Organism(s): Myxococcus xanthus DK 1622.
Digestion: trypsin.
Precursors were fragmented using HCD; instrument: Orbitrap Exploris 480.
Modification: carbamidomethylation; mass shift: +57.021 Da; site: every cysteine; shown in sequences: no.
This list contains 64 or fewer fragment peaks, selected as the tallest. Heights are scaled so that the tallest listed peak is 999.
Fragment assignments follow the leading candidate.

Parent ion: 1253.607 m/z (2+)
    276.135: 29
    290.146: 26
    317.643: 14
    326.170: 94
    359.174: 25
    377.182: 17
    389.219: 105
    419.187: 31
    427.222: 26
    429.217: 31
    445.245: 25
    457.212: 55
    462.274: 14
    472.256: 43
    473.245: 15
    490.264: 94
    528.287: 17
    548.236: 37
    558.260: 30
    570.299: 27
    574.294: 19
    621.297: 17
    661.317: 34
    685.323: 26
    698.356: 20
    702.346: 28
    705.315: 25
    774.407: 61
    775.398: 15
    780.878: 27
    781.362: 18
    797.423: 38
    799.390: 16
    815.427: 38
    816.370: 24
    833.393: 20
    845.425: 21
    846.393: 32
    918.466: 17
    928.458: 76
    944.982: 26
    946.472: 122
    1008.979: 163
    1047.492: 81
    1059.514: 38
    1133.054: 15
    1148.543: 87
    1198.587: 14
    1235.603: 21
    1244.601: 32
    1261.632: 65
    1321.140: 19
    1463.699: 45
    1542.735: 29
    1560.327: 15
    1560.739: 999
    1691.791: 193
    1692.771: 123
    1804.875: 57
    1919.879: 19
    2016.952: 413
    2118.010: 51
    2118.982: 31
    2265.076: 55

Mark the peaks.
y14: 1560.74
y18: 2016.95
y15: 1691.79
y18++: 1008.98
b8: 946.47
b3: 389.22
PDL internal: 326.17
b4: 490.26
y10: 1148.54
y9: 1047.49
b8-H2O: 928.46
y11: 1261.63
y6: 774.41
y16: 1804.88
PDLM internal: 457.21
y20: 2265.08
y19: 2118.01
y13: 1463.70
b4-H2O: 472.26
b7: 815.43
y19++: 1059.51
b7-H2O: 797.42
y4: 548.24
y5: 661.32
p-H2O++: 1244.60
y15++: 846.39
y3: 419.19
LMPS internal: 429.22
QF internal: 276.14
y14-H2O: 1542.74
b6: 702.35
y14++: 780.88
b5-NH3: 570.30
y2: 290.15
b6-NH3: 685.32
TPDL internal: 427.22
QFT-H2O internal: 359.17
y17: 1919.88
QFT internal: 377.18
y20++: 1133.05
b4-NH3: 473.25
a4: 462.27

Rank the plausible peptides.
IQFTPDLMPSDITGTDILEEDR (prob. 99%)

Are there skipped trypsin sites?
It has none.

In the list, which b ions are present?
b3, b4, b6, b7 and b8.

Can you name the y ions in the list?
y2, y3, y4, y5, y6, y9, y10, y11, y13, y14, y15, y16, y17, y18, y19 and y20.

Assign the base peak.
At m/z 1560.739: y14, corresponding to the last 14 residues (PSDITGTDILEEDR), charge 1+.